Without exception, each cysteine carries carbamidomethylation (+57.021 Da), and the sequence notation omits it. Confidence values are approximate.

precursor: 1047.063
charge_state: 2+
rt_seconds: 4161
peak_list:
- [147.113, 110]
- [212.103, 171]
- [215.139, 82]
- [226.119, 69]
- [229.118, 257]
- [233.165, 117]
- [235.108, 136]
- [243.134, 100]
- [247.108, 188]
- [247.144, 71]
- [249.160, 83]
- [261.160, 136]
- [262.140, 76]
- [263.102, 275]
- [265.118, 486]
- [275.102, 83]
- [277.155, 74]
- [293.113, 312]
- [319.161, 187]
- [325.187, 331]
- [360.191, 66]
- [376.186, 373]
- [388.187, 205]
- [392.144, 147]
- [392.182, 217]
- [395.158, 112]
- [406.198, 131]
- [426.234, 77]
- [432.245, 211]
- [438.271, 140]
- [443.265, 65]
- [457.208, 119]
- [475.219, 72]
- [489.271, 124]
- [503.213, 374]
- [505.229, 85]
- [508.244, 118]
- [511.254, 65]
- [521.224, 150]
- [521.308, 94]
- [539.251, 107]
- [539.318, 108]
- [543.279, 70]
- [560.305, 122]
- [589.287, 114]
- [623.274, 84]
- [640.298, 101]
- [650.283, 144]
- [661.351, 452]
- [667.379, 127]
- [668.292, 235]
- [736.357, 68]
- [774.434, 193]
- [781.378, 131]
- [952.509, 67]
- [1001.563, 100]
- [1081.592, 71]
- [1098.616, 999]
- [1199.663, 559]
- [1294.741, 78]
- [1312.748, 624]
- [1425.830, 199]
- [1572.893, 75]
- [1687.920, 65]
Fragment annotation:
147.11 y(1)+
212.10 PN internal
215.14 LT internal
229.12 LD internal
233.17 FI-CO internal
235.11 DF-CO internal
249.16 YL-CO internal
261.16 FI internal
262.14 y(2)+
263.10 DF internal
265.12 a(2)+
275.10 b(2)-H2O+
277.16 YL internal
293.11 b(2)+
319.16 y(3)+
325.19 PNL internal
376.19 LDF internal
388.19 b(3)-H2O+
392.18 YLD internal
406.20 b(3)+
426.23 LTPN internal
432.25 y(4)+
438.27 PNLL internal
489.27 LDFI internal
503.21 b(4)-H2O+
521.22 b(4)+
539.25 YLDF internal
539.32 PNLLT internal
543.28 y(5)-NH3+
560.31 y(5)+
640.30 a(5)+
650.28 b(5)-H2O+
661.35 y(6)+
667.38 PNLLTQ internal
668.29 b(5)+
774.43 y(7)+
781.38 b(6)+
1001.56 y(9)+
1081.59 y(10)-NH3+
1098.62 y(10)+
1199.66 y(11)+
1294.74 y(12)-H2O+
1312.75 y(12)+
1425.83 y(13)+
1572.89 y(14)+
1687.92 y(15)+
Interpretation: EYLDFILTPNLLTQLGDK, probability 0.99
Theoretical neutral mass: 2092.1092 Da; Explained intensity: 85%; Protein's organism: Aliivibrio salmonicida; Observed mass: 2092.111 Da

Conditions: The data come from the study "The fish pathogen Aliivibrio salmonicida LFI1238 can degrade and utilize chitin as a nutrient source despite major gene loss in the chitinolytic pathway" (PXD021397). The material is from Aliivibrio salmonicida LFI1238. Conditions of this sample: strain: LFI1238; medium: minimal medium with 1% beta-chitin as sole carbon source; time: mid-exponential phase. Enzymatic digestion was performed using trypsin. MS instrument: Q Exactive | fragmentation: HCD.